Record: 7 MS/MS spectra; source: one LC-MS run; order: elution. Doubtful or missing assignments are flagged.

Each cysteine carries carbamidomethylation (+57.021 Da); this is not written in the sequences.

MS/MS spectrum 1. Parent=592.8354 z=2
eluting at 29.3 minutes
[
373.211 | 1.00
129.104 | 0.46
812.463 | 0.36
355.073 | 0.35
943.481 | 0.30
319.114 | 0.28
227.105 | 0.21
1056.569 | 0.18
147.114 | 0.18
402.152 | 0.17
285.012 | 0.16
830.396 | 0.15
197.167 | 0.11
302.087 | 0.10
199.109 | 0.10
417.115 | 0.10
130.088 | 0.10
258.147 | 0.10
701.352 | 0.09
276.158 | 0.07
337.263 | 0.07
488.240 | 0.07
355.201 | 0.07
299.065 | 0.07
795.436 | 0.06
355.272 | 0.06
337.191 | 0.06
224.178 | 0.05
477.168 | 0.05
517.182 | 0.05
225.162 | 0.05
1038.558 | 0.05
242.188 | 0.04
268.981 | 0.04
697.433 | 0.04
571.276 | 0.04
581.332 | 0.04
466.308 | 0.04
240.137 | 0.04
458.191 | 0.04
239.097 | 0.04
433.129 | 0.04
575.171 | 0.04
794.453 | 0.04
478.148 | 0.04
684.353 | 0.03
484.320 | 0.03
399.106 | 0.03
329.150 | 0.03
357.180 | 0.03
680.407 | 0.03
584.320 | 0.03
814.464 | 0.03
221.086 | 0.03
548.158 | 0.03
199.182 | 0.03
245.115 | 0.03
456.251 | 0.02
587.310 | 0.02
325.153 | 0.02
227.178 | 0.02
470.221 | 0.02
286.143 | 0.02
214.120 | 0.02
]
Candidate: KLIENVDPEK, 99%
Share of listed intensity explained: 68%
Measured neutral mass: 1183.656 Da
Fragment annotation:
147.114: y1 +K
276.158: y2 +E
373.211: y3 +P
488.240: y4 +D
587.310: y5 +V
701.352: y6 +N
830.396: y7 +E
943.481: y8 +I
1056.569: y9 +L
242.188: b2 +KL
355.272: b3 +I
484.320: b4 +E
697.433: b6 +NV
812.463: b7 +D
1038.558: b9 +PE
129.104: y1-18
130.088: y1-17
258.147: y2-18
355.201: y3-18
224.178: b2-18
225.162: b2-17
337.263: b3-18
466.308: b4-18
581.332: b5-17
680.407: b6-17
794.453: b7-18
795.436: b7-17
584.320: p-17^2
199.109: PE-28 internal
199.182: LI-28 internal
214.120: NV internal
227.105: PE internal
227.178: LI internal
329.150: NVD internal
357.180: IEN internal
456.251: IENV internal
458.191: ENVD internal

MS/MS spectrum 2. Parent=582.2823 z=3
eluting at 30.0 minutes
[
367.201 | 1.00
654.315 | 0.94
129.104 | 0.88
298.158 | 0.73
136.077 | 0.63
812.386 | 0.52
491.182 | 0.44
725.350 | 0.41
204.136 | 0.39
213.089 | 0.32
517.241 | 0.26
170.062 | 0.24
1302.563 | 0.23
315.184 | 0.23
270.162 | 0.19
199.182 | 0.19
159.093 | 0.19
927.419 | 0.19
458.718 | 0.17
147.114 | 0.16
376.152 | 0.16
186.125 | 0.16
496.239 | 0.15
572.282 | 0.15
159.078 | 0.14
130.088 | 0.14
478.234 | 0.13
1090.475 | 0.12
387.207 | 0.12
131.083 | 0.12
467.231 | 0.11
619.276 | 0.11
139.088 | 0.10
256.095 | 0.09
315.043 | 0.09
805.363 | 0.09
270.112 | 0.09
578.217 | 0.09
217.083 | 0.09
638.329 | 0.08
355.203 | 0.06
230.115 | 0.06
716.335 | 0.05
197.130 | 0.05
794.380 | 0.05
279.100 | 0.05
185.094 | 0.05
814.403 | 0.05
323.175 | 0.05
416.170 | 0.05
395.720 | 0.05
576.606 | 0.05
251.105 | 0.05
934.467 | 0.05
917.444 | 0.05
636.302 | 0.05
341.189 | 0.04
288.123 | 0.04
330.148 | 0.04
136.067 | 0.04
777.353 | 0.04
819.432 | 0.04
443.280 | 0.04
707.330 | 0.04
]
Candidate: KWKPDYDSAASEYGK, 99%
Share of listed intensity explained: 80%
Measured neutral mass: 1743.825 Da
Fragment annotation:
147.114: y1 +K
204.136: y2 +G
367.201: y3 +Y
496.239: y4 +E
654.315: y6 +AS
725.350: y7 +A
812.386: y8 +S
927.419: y9 +D
1090.475: y10 +Y
1302.563: y12 +PD
315.184: b2 +KW
443.280: b3 +K
467.231: b7^2
129.104: y1-18
130.088: y1-17
186.125: y2-18
478.234: y4-18
636.302: y6-18
794.380: y8-18
298.158: b2-17
638.329: b5-17
458.718: b7-17^2
576.606: p-17^3
131.083: SA-28 internal
159.078: SA internal
185.094: PD-28 internal
213.089: PD internal
217.083: SE internal
230.115: SAA internal
251.105: DY-28 internal
270.112: ASE-18 internal
279.100: DY internal
288.123: ASE internal
376.152: PDY internal
491.182: PDYD internal
578.217: PDYDS internal
136.077: Imm-Y
159.093: Imm-W

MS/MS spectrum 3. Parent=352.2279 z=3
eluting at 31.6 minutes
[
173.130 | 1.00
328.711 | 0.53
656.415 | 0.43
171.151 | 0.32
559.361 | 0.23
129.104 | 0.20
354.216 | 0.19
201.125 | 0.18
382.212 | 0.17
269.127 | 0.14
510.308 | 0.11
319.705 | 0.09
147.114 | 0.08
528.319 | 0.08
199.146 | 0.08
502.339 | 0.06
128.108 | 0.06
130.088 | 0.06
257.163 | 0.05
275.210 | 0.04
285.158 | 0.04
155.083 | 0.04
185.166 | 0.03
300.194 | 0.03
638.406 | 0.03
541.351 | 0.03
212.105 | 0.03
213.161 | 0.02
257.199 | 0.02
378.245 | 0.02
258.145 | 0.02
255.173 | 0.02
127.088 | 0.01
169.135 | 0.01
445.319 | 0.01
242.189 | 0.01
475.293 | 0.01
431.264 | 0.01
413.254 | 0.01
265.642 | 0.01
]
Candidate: SLVVPGGGIKK, 99%
Share of listed intensity explained: 86%
Measured neutral mass: 1053.662 Da
Fragment annotation:
147.114: y1 +K
275.210: y2 +K
445.319: y4 +GI
502.339: y5 +G
559.361: y6 +G
656.415: y7 +P
328.711: y7^2
378.245: y8^2 +V
201.125: b2 +SL
300.194: b3 +V
129.104: y1-18
130.088: y1-17
257.199: y2-18
173.130: a2
127.088: PG-28 internal
155.083: PG internal
171.151: VV-28 internal
185.166: LV-28 internal
199.146: VV internal
212.105: PGG internal
213.161: LV internal
242.189: IK internal
269.127: PGGG internal
285.158: GGGI internal
382.212: PGGGI internal
510.308: PGGGIK internal

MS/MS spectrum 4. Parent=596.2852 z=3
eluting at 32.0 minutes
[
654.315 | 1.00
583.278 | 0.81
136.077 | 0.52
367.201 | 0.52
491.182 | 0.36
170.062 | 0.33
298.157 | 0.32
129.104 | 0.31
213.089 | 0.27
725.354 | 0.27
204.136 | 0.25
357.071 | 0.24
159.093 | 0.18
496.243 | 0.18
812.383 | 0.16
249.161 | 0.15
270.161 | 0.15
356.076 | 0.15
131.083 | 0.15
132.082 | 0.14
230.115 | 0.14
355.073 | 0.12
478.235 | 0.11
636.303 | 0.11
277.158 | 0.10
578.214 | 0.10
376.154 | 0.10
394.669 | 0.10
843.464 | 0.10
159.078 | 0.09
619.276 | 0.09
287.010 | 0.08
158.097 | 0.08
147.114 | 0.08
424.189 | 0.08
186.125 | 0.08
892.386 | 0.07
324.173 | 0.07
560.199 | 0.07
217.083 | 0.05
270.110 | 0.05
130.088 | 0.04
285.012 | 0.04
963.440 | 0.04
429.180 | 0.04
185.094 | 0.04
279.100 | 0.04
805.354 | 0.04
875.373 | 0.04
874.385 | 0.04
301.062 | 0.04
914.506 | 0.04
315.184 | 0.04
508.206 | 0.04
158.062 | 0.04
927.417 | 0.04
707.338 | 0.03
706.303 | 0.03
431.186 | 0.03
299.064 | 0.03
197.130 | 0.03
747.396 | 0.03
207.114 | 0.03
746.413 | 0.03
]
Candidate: (+42.01)-KWKPDYDSAASEYGK, 80%; KWK(+42.01)PDYDSAASEYGK, 15%
Measured neutral mass: 1785.834 Da
Fragment annotation (first sequence):
147.114: y1 +K
204.136: y2 +G
367.201: y3 +Y
496.243: y4 +E
583.278: y5 +S
654.315: y6 +A
725.354: y7 +A
812.383: y8 +S
927.417: y9 +D
129.104: y1-18
130.088: y1-17
186.125: y2-18
478.235: y4-18
636.303: y6-18
707.338: y7-18
131.083: SA-28 internal
159.078: SA internal
185.094: PD-28 internal
213.089: PD internal
217.083: SE internal
230.115: SAA internal
279.100: DY internal
315.184: WK internal
376.154: PDY internal
491.182: PDYD internal
578.214: PDYDS internal
136.077: Imm-Y
159.093: Imm-W

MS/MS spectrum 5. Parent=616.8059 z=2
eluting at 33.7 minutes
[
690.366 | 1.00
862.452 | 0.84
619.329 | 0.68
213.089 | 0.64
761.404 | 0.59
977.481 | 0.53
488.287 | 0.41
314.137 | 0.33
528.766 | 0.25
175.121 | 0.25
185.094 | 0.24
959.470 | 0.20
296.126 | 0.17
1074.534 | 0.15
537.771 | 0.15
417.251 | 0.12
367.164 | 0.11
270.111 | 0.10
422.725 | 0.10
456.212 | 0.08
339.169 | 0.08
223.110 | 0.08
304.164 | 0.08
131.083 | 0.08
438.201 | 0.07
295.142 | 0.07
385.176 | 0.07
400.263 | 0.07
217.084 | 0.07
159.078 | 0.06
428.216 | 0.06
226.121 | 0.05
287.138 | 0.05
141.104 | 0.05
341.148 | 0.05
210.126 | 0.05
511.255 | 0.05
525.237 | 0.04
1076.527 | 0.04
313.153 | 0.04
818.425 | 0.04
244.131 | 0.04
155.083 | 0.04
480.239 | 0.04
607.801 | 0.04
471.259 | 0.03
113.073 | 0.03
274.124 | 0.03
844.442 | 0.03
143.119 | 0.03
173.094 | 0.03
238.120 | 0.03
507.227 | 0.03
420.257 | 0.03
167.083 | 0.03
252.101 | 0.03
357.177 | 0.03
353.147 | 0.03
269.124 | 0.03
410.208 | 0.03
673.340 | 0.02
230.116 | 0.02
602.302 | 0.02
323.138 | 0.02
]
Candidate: GTPDTAAMALER, 99%
Share of listed intensity explained: 86%
Measured neutral mass: 1231.597 Da
Fragment annotation:
175.121: y1 +R
304.164: y2 +E
417.251: y3 +L
488.287: y4 +A
619.329: y5 +M
690.366: y6 +A
761.404: y7 +A
862.452: y8 +T
977.481: y9 +D
1074.534: y10 +P
537.771: y10^2
159.078: b2 +GT
287.138: y2-17
471.259: y4-17
602.302: y5-17
673.340: y6-17
844.442: y8-18
422.725: y8-18^2
959.470: y9-18
480.239: y9-18^2
528.766: y10-18^2
238.120: b3-18
353.147: b4-18
525.237: b6-18
131.083: a2
607.801: p-18^2
155.083: TA-18 internal
173.094: TA internal
185.094: PD-28 internal
213.089: PD internal
217.084: DT internal
226.121: TAA-18 internal
244.131: TAA internal
274.124: AAM internal
296.126: TPD-18 internal
314.137: TPD internal
385.176: PDTA internal
456.212: PDTAA internal

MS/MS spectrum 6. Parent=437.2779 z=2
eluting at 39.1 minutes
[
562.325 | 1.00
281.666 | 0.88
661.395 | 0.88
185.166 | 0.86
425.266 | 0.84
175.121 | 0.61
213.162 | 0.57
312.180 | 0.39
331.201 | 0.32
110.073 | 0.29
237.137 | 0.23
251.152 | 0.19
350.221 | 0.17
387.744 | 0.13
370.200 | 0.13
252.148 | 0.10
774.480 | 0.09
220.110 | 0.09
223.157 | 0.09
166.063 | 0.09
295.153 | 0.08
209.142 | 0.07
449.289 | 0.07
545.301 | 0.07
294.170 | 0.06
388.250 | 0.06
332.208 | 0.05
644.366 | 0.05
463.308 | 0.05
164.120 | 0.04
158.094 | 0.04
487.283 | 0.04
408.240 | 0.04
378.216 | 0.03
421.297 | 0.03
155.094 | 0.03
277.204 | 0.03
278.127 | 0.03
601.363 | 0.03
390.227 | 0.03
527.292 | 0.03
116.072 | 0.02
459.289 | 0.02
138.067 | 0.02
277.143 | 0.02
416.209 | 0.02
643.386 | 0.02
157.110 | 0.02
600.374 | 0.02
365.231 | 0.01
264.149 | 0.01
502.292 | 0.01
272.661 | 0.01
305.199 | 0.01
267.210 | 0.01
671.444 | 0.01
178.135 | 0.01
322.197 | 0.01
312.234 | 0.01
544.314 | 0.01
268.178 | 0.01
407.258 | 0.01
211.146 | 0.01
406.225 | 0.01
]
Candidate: VLVHLHR, 99%
Share of listed intensity explained: 88%
Measured neutral mass: 872.541 Da
Fragment annotation:
175.121: y1 +R
312.180: y2 +H
425.266: y3 +L
562.325: y4 +H
281.666: y4^2
661.395: y5 +V
331.201: y5^2
774.480: y6 +L
387.744: y6^2
213.162: b2 +VL
312.234: b3 +V
449.289: b4 +H
350.221: b6^2 +LH
157.110: y1-18
158.094: y1-17
294.170: y2-18
295.153: y2-17
407.258: y3-18
408.240: y3-17
544.314: y4-18
545.301: y4-17
644.366: y5-17
185.166: a2
421.297: a4
209.142: VH-28 internal
223.157: HL-28 internal
237.137: VH internal
251.152: HL internal
463.308: LVHL internal
487.283: VHLH internal
110.073: Imm-H

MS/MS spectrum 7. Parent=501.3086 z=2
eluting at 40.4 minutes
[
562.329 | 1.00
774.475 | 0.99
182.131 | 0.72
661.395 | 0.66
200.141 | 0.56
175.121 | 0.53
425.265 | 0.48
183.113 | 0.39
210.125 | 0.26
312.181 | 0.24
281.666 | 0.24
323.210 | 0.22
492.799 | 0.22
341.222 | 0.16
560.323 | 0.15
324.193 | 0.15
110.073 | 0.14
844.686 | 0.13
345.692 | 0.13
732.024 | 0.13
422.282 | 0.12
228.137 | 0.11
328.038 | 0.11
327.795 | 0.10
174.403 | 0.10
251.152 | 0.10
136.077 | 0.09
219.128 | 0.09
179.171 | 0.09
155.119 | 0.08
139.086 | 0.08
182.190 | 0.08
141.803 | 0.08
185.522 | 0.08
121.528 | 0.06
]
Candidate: QVLVHLHR, 99%
Share of listed intensity explained: 71%
Measured neutral mass: 1000.603 Da
Fragment annotation:
175.121: y1 +R
312.181: y2 +H
425.265: y3 +L
562.329: y4 +H
281.666: y4^2
661.395: y5 +V
774.475: y6 +L
228.137: b2 +QV
341.222: b3 +L
210.125: b2-18
323.210: b3-18
324.193: b3-17
422.282: b4-18
560.323: b5-17
200.141: a2
492.799: p-17^2
251.152: HL internal
110.073: Imm-H

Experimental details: The sample analysed here came from Homo sapiens. Fragmentation method: HCD.